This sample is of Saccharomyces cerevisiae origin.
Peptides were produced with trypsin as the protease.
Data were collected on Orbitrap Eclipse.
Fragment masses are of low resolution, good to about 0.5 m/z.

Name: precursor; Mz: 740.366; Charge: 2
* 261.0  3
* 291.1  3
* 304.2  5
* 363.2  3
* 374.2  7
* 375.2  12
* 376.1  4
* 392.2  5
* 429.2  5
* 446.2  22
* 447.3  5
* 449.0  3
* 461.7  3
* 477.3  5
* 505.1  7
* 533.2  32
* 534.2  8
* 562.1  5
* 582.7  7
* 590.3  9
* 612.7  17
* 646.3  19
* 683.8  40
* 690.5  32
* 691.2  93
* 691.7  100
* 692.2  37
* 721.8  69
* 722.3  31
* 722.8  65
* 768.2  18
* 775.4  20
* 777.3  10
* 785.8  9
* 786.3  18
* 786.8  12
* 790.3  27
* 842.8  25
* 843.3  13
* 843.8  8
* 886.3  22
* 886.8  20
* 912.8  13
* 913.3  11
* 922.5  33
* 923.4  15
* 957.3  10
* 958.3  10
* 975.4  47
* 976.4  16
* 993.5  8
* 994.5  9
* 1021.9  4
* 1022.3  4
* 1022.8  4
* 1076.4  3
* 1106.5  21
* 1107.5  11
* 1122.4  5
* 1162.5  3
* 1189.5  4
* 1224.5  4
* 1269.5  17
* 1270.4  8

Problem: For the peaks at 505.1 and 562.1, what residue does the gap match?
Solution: The separation is 57.0, consistent with glycine (G) at residue mass 57.0.

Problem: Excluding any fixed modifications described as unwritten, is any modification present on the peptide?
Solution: No, none.

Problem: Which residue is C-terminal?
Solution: That is lysine (K).

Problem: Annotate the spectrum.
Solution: y3 = 291.1, y6 = 590.3, y8 = 790.3, y10 = 975.4, y11 = 1106.5, y12 = 1269.5, y13²⁺ = 683.8, b3 = 374.2, b4 = 505.1, b5 = 562.1, b7 = 777.3, b11 = 1189.5, y10-H2O = 957.3, a4 = 477.3, y10 M+1 = 976.4, y11 M+1 = 1107.5, y12 M+1 = 1270.4

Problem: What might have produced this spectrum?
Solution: LPYMGQSLNNAGSK
Confidence: 99%

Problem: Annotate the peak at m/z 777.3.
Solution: Ion b7 is the peak at m/z 777.3: the first 7 residues (LPYMGQS), charge 1+.

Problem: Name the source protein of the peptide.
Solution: DNA repair protein RAD2 (RAD2, P07276), residues 395 to 408.

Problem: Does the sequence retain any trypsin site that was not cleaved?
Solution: It has none.

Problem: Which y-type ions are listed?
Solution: y3, y6, y8, y10, y11, y12 and y13.